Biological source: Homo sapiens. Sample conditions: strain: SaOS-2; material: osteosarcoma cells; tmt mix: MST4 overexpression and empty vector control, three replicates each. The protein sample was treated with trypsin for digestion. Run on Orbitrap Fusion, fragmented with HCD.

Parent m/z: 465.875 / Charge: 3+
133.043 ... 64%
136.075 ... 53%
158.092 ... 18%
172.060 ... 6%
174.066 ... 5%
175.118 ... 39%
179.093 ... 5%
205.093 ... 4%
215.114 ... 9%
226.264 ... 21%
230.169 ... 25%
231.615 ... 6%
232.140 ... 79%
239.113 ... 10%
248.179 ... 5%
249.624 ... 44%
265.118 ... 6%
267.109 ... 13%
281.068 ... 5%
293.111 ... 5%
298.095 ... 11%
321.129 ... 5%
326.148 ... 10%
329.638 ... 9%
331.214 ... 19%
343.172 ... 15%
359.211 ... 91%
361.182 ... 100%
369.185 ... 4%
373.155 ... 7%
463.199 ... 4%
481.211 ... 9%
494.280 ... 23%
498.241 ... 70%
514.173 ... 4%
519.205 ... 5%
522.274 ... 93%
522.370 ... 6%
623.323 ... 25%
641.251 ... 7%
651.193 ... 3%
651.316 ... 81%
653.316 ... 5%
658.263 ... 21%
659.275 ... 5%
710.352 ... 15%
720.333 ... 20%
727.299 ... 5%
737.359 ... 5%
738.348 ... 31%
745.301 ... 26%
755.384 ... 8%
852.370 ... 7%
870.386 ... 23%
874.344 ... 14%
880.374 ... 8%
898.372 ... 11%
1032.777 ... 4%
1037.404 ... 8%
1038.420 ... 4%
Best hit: (+229.16)-EYESC(+57.02)HEGR, firm, 99%
Mods: a TMT 6/10/11-plex tag on the N-terminus and carbamidomethylation on C5
Calculated monoisotopic mass: 1394.6088 Da
Source protein: TNF receptor-associated factor 2 (TRAF2, Q12933)
Taxon: Homo sapiens
Residues the ladder does not order: none
Peak assignments: 133.043 [imm(C(cam))], 136.075 [imm(Y)], 158.092 [y1-NH3], 175.118 [y1], 215.114 [y2-NH3], 230.169 [tag ion], 232.140 [y2], 239.113 [internal HE-CO], 249.624 [y4²⁺], 265.118 [internal YE-CO], 267.109 [internal HE], 293.111 [internal YE], 298.095 [internal C(+57.02)H], 329.638 [y5²⁺], 331.214 [a1], 343.172 [y3-H2O], 359.211 [b1], 361.182 [y3], 373.155 [y6²⁺], 481.211 [y4-NH3], 494.280 [a2], 498.241 [y4], 514.173 [internal ESC(+57.02)H], 519.205 [y8²⁺], 522.274 [b2], 623.323 [a3], 651.316 [b3], 658.263 [y5], 710.352 [a4], 720.333 [b4-H2O], 738.348 [b4], 745.301 [y6], 870.386 [a5], 874.344 [y7], 880.374 [b5-H2O], 898.372 [b5], 1037.404 [y8]